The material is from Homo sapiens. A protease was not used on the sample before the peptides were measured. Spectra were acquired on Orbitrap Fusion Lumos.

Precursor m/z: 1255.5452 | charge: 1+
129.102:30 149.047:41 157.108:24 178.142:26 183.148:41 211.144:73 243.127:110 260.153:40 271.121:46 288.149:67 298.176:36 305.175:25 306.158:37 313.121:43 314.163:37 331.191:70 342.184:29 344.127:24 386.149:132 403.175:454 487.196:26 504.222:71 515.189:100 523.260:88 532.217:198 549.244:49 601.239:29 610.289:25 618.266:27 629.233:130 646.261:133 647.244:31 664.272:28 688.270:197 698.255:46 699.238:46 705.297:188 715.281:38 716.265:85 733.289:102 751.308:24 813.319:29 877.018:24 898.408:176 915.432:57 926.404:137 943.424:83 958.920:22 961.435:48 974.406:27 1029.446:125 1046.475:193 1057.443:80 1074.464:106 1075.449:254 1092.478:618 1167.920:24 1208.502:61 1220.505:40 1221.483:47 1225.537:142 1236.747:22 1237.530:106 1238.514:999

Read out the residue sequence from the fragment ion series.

The neutral mass calculated from the precursor m/z 1255.5452 and charge 1+ is 1254.538 Da.

Here is the y series, read from the C-terminus and starting from water plus a proton (19.018):
y2 313.121: +294.103 = a gap, perhaps F + M(+15.99), or M + Y
y4 523.260: +210.139 = a gap, perhaps L/I + P
y5 610.289: +87.029 = S
Last y ion to MH+: 645.26 = residues not identified by this step

b ladder from the N-terminus, baseline proton = 1.007:
b2 288.149: +287.142 = a gap, perhaps M + R, or T + W
b3 403.175: +115.026 = D
b4 532.217: +129.042 = E
b5 646.261: +114.044 = N
b6 733.289: +87.028 = S
b8 943.424: +210.135 = a gap, perhaps L/I + P
b9 1074.464: +131.040 = M
From the last b ion to the whole peptide (MH+ - H2O): 163.07 = Y

From these steps alone: (287.142 Da)DENS(210.135 Da)MY.

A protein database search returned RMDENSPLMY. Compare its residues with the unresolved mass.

287.142: RM, 287.142 by calculation
210.135: PL, 210.137 by calculation
The peptide's calculated mass is 1254.537 Da.

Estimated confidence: 99%
Interpreted peaks: 183.148: int(PL-CO), 211.144: int(PL), 260.153: a2, 288.149: b2, 298.176: int(SPL), 313.121: y2, 342.184: int(PLM), 403.175: b3, 504.222: a4, 523.260: y4, 532.217: b4, 610.289: y5, 618.266: a5, 629.233: b5-NH3, 646.261: b5, 705.297: a6, 715.281: b6-H2O, 716.265: b6-NH3, 733.289: b6, 813.319: b7-NH3, 915.432: a8, 926.404: b8-NH3, 943.424: b8, 1046.475: a9, 1057.443: b9-NH3, 1074.464: b9, 1237.530: prec-H2O, 1238.514: prec-NH3